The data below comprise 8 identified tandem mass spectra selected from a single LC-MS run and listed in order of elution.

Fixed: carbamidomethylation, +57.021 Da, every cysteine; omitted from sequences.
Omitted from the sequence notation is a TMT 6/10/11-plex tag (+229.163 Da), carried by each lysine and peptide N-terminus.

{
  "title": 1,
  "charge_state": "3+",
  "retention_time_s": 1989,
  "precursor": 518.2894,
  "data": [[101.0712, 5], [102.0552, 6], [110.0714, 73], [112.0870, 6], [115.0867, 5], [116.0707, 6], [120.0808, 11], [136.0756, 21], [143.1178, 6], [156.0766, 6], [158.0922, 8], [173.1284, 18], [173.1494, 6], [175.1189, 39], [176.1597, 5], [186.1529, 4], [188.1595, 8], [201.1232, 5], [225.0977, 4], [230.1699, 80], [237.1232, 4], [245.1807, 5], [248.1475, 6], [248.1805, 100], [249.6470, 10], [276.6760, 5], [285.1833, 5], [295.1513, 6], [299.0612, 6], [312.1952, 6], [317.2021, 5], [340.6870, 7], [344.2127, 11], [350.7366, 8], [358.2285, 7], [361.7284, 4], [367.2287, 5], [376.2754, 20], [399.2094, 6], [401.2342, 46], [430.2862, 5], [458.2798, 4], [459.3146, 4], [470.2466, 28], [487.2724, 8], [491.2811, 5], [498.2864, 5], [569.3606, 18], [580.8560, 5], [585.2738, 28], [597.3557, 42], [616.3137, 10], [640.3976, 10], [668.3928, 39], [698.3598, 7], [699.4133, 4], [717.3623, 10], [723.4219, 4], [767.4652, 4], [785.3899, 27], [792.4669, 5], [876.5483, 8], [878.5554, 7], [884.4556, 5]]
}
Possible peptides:
  NGPVAVSIDASHR as its M+1 isotope [almost certain]
Explained intensity: 58% | Bonds covered: 11 of 12 | From protein: Zgc:110239 (LOC100705280, A0A669AV73) | Residues the ladder does not order: S11-H12
Assigned peaks: imm(H) 110.0714; imm(R-NH3) 112.0870; y_1-NH3 158.0922; internal-SI-CO 173.1284; y_1 175.1189; internal-SI 201.1232; internal-SH 225.0977; cleaved tag 230.1699; y_2-NH3 295.1513; b_1 344.2127; y_3 399.2094; b_2 401.2342; y_4 470.2466; b_3 498.2864; a_4 569.3606; y_5 585.2738; b_4 597.3557; a_5 640.3976; b_5 668.3928; y_6 698.3598; b_6 767.4652; y_7 785.3899; y_8 884.4556

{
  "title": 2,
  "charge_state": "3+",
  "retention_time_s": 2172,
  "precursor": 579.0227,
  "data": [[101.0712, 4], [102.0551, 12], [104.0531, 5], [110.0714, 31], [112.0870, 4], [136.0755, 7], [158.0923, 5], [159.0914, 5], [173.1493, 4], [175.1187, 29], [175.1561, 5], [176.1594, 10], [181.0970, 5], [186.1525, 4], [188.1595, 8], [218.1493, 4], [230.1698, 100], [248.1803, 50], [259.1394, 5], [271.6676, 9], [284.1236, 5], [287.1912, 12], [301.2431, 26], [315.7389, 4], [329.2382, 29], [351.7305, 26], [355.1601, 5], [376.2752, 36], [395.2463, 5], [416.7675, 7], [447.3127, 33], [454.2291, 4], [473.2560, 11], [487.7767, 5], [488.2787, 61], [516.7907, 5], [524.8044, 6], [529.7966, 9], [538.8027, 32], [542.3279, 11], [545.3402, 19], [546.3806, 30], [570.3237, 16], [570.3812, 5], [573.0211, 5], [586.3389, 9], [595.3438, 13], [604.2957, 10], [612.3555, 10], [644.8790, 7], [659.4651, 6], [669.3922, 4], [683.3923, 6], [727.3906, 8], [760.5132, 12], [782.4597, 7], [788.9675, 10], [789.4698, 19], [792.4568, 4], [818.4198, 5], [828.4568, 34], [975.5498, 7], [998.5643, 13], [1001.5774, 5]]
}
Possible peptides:
  KDSADTIVAK [almost certain]
Explained intensity: 43% | Bonds covered: 7 of 9 | From protein: Protein disulfide-isomerase (P4HB, I3J5M6) | Termini: one end was not made by the enzyme | Residues the ladder does not order: K1-D2, A4-D5
Assigned peaks: cleaved tag 230.1698; b_2++ 351.7305; y_1 376.2752; b_3++ 395.2463; y_2 447.3127; b_5++ 488.2787; b_6-H2O++ 529.7966; b_6++ 538.8027; y_3 546.3806; p-H2O+++ 573.0211; b_7-H2O++ 586.3389; b_7++ 595.3438; b_8++ 644.8790; y_4 659.4651; y_5 760.5132; b_5 975.5498

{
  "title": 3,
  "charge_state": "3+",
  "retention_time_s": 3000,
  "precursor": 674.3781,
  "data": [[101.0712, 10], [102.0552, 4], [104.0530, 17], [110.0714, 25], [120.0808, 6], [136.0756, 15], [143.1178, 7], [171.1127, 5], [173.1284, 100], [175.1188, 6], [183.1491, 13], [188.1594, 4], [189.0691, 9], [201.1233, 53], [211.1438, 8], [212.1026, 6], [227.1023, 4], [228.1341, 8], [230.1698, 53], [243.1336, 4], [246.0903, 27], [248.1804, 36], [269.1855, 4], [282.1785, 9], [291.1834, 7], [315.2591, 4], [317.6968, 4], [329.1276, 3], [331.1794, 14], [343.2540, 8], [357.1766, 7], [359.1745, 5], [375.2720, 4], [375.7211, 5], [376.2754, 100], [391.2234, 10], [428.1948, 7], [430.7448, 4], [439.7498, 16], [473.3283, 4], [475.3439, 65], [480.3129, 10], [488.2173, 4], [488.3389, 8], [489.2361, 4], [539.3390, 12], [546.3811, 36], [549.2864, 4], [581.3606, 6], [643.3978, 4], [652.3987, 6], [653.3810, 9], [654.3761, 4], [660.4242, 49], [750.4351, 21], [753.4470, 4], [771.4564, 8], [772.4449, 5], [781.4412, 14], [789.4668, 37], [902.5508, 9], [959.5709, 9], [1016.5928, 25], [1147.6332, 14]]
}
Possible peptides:
  LHTAEPLYDPNYK as its M+2 isotope [highly likely]
Explained intensity: 35% | Bonds covered: 10 of 12 | From protein: Transmembrane protein 43 (TMEM43, A0A669BZS5) | Residues the ladder does not order: L7-D9
Assigned peaks: imm(E) 102.0552; imm(H) 110.0714; imm(Y) 136.0756; cleaved tag 230.1698; b_3-H2O++ 282.1785; b_3++ 291.1834; a_1 315.2591; b_4-H2O++ 317.6968; b_1 343.2540; y_4++ 375.7211; y_1 376.2754; b_5++ 391.2234; b_6-H2O++ 430.7448; b_6++ 439.7498; b_2 480.3129; internal-PLYD 489.2361; y_2 539.3390; b_3 581.3606; b_4 652.3987; y_3 653.3810; y_4 750.4351; a_5 753.4470; b_5 781.4412

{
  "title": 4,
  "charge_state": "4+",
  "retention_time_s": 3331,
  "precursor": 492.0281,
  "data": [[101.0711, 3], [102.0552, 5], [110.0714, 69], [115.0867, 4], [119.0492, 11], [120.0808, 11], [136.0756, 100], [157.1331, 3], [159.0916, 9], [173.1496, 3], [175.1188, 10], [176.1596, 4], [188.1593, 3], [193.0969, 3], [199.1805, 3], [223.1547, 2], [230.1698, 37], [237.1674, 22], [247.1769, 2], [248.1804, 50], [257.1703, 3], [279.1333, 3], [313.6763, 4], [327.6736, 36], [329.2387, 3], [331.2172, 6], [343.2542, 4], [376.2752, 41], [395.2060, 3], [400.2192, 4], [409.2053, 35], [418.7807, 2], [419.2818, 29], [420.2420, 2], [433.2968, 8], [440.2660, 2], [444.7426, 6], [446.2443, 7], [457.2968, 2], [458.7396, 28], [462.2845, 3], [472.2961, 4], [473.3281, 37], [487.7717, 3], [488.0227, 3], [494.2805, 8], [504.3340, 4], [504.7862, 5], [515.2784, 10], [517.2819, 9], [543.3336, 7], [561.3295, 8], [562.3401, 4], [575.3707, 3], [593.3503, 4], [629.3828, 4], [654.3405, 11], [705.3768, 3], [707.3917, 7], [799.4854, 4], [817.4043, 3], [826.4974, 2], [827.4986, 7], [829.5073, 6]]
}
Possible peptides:
  TDAHYVLIEGYPK as its M+1 isotope [almost certain]
Explained intensity: 61% | Bonds covered: 9 of 12 | From protein: Hemopexin (hpxb, I3K1M4) | Residues the ladder does not order: I8-Y11
Assigned peaks: imm(E) 102.0552; imm(H) 110.0714; imm(Y) 136.0756; cleaved tag 230.1698; y_2++ 237.1674; b_4++ 327.6736; b_1 331.2172; y_1 376.2752; b_5++ 409.2053; b_2 446.2443; b_6++ 458.7396; y_2 473.3281; b_7++ 515.2784; b_3 517.2819; b_4 654.3405; b_5 817.4043

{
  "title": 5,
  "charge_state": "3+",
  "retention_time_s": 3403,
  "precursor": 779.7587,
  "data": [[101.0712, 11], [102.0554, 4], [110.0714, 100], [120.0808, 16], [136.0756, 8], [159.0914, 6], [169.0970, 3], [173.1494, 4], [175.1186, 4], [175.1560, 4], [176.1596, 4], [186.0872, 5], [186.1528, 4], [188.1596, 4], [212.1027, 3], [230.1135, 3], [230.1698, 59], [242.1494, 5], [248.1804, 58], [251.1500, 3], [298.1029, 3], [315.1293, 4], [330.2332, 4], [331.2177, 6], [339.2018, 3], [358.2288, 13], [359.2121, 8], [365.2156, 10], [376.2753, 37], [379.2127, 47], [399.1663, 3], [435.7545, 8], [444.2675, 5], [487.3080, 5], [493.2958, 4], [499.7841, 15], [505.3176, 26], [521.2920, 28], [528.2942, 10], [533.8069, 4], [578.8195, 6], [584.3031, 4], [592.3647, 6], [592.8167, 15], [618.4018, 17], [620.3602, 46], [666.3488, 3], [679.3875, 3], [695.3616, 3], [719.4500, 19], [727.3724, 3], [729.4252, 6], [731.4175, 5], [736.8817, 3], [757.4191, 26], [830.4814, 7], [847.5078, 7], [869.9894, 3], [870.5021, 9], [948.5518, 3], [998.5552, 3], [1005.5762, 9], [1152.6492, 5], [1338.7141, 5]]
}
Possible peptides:
  QYVHLQGEFGTQTLEK as its M+1 isotope [almost certain]
Explained intensity: 79% | Bonds covered: 15 of 15 | From protein: Complement component c3a, duplicate 5 (LOC100691917, I3KHY2) | Residues the ladder does not order: none
Assigned peaks: imm(Q) 101.0712; imm(E) 102.0554; imm(H) 110.0714; imm(F) 120.0808; imm(Y) 136.0756; internal-QG 186.0872; internal-TQ-H2O 212.1027; internal-TQ 230.1135; cleaved tag 230.1698; internal-LQ 242.1494; internal-HL 251.1500; internal-QGE 315.1293; a_1 330.2332; b_1 358.2288; y_1 376.2753; b_4++ 379.2127; b_5++ 435.7545; y_2-H2O 487.3080; a_2 493.2958; b_6++ 499.7841; y_2 505.3176; b_2 521.2920; b_7++ 528.2942; b_8-NH3++ 584.3031; a_3 592.3647; b_8++ 592.8167; y_3 618.4018; b_3 620.3602; b_9++ 666.3488; y_4 719.4500; a_4 729.4252; b_4 757.4191; y_5-NH3 830.4814; y_5 847.5078; b_5 870.5021; y_6 948.5518; b_6 998.5552; y_7 1005.5762; y_8 1152.6492; y_10 1338.7141

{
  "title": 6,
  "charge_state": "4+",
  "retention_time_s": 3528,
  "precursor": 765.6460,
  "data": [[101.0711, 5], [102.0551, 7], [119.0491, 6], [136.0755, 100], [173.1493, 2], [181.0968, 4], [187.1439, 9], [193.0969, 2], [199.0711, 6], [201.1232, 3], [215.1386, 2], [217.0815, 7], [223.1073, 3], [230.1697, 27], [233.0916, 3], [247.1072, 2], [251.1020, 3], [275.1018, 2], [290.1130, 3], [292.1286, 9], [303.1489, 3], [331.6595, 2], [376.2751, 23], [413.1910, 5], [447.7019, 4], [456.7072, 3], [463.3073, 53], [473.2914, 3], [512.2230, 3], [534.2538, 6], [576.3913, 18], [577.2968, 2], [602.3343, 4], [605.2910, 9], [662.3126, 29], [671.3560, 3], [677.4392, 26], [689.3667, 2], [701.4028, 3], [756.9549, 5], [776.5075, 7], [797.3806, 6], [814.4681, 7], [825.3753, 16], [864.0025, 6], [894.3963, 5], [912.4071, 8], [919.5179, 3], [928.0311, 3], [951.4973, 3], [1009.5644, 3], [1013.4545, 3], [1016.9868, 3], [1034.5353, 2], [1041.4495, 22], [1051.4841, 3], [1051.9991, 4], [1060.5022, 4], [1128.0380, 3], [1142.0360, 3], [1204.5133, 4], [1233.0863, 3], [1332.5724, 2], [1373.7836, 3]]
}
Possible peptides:
  GSCAGYSEYQVDKESYVTLSK as its M+1 isotope [almost certain]
Explained intensity: 89% | Bonds covered: 17 of 20 | Residues the ladder does not order: G1-C3, K13-E14
Assigned peaks: imm(Q) 101.0711; imm(E) 102.0551; imm(Y) 136.0755; internal-TL-CO 187.1439; internal-SE-H2O 199.0711; internal-VT 201.1232; internal-TL 215.1386; internal-SE 217.0815; internal-YS-CO 223.1073; cleaved tag 230.1697; internal-YS-H2O 233.0916; internal-YS 251.1020; internal-YQ 292.1286; y_1 376.2751; y_2 463.3073; internal-DK 473.2914; b_3 534.2538; y_3 576.3913; a_4 577.2968; internal-DKE 602.3343; b_4 605.2910; b_5 662.3126; y_4 677.4392; internal-DKES 689.3667; internal-VDKE 701.4028; y_9++ 756.9549; y_5 776.5075; a_6 797.3806; y_10++ 814.4681; b_6 825.3753; y_11++ 864.0025; b_7-H2O 894.3963; b_7 912.4071; y_12-NH3++ 919.5179; y_12++ 928.0311; y_13++ 1009.5644; a_8 1013.4545; b_14++ 1016.9868; b_8 1041.4495; b_15-NH3++ 1051.9991; b_15++ 1060.5022; b_16++ 1142.0360; b_9 1204.5133; b_18-H2O++ 1233.0863; b_10 1332.5724

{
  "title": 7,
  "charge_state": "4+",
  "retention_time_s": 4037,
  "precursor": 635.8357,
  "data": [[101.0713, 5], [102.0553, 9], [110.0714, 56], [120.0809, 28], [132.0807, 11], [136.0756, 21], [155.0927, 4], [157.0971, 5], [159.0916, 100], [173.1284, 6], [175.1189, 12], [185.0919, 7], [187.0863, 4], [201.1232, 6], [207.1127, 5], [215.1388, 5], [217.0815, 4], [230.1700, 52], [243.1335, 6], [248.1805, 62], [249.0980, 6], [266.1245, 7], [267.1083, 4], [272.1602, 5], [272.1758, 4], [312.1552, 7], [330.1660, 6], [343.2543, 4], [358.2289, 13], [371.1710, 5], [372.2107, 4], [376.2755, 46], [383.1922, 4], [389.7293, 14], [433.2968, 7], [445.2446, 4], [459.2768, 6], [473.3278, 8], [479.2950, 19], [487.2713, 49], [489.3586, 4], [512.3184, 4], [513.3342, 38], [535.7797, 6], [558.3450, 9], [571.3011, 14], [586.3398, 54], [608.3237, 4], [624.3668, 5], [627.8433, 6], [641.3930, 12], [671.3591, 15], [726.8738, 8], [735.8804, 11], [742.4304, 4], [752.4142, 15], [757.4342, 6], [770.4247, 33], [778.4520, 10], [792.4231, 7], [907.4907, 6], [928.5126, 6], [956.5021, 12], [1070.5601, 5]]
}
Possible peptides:
  QEVPSWLESLAYEHQHK as its M+1 isotope [almost certain]
Explained intensity: 79% | Bonds covered: 15 of 16 | Residues the ladder does not order: P4-S5
Assigned peaks: imm(Q) 101.0713; imm(E) 102.0553; imm(H) 110.0714; imm(Y) 136.0756; internal-PS-CO 157.0971; imm(W) 159.0916; internal-SL-CO 173.1284; internal-PS 185.0919; internal-SL 201.1232; internal-LE-CO 215.1388; internal-ES 217.0815; cleaved tag 230.1700; internal-LE 243.1335; internal-EH-H2O 249.0980; internal-HQ 266.1245; internal-EH 267.1083; internal-SLA 272.1602; internal-LES-H2O 312.1552; internal-LES 330.1660; b_1 358.2289; internal-PSW 371.1710; y_1 376.2755; y_4++ 389.7293; y_5-H2O++ 445.2446; a_2 459.2768; b_2 487.2713; y_2 513.3342; y_6++ 535.7797; a_3 558.3450; y_7++ 571.3011; b_3 586.3398; y_3-NH3 624.3668; y_8++ 627.8433; y_3 641.3930; y_9++ 671.3591; y_10-H2O++ 726.8738; y_10++ 735.8804; a_5 742.4304; b_5-H2O 752.4142; b_5 770.4247; y_4 778.4520; y_11++ 792.4231; y_5 907.4907; a_6 928.5126; b_6 956.5021; y_6 1070.5601

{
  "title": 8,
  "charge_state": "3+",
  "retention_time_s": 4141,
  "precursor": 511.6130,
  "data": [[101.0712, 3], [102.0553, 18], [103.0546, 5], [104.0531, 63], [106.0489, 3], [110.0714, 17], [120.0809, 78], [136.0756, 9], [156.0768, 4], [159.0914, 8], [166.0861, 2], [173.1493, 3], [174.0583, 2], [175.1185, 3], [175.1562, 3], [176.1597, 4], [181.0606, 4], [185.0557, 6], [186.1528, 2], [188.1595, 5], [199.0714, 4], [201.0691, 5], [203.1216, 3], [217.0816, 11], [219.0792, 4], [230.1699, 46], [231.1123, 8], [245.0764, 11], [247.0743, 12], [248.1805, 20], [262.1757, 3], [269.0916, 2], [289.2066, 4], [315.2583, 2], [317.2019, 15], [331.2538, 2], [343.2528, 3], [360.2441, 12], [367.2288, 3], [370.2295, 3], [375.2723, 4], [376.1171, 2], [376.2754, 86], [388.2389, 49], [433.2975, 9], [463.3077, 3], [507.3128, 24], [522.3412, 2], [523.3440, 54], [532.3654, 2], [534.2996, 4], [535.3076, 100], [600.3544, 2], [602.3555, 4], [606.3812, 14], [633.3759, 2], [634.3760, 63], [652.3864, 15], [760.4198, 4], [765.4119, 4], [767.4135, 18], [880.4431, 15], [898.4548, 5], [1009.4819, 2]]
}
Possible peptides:
  SAFVMDEFK as its M+1 isotope [almost certain]
Explained intensity: 81% | Bonds covered: 8 of 8 | From protein: Eukaryotic translation elongation factor 1 gamma (EEF1G, A0A669B9X7) | Residues the ladder does not order: none
Assigned peaks: imm(E) 102.0553; imm(M) 104.0531; imm(F) 120.0809; internal-DE-CO 217.0816; internal-MD-CO 219.0792; cleaved tag 230.1699; internal-DE 245.0764; internal-MD 247.0743; y_2++ 262.1757; a_1 289.2066; b_1 317.2019; a_2 360.2441; b_2-H2O 370.2295; internal-MDE 376.1171; y_1 376.2754; b_2 388.2389; a_3 507.3128; y_2 523.3440; b_3 535.3076; a_4 606.3812; b_4 634.3760; y_3 652.3864; b_5 765.4119; y_4 767.4135; b_6 880.4431; y_5 898.4548; b_7 1009.4819

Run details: Sample origin: Oreochromis niloticus niloticus. Recorded for this sample: fraction: 10. The proteins were cleaved with trypsin. Acquired on Q Exactive with HCD.